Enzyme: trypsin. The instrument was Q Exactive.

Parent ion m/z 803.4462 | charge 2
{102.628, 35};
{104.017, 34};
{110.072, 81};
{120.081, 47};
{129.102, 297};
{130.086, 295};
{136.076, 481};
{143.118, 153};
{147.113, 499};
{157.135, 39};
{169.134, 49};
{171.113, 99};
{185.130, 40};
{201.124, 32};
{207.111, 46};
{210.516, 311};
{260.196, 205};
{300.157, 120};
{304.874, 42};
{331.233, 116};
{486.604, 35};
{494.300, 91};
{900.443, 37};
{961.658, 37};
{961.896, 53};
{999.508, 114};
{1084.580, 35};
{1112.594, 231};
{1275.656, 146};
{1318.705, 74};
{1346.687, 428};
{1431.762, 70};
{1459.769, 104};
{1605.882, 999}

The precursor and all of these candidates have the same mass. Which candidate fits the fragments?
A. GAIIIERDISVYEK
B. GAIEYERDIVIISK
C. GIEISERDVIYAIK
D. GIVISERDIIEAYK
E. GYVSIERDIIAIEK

Option: C; peptide: GIEISERDVIYAIK. b and y ions matched to peaks: 2 for A, 2 for B, 12 for C, 3 for D and 2 for E.

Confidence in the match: 0.99
Fragment matches:
y1-H2O 129.102
y1-NH3 130.086
imm. Y 136.076
a2 143.118
y1 147.113
internal AI-CO 157.135
b2 171.113
internal AI 185.130
internal IS 201.124
y2 260.196
b3 300.157
y3 331.233
y4 494.300
b8 900.443
b9 999.508
b10 1112.594
b11 1275.656
a12 1318.705
b12 1346.687
b13 1459.769
p 1605.882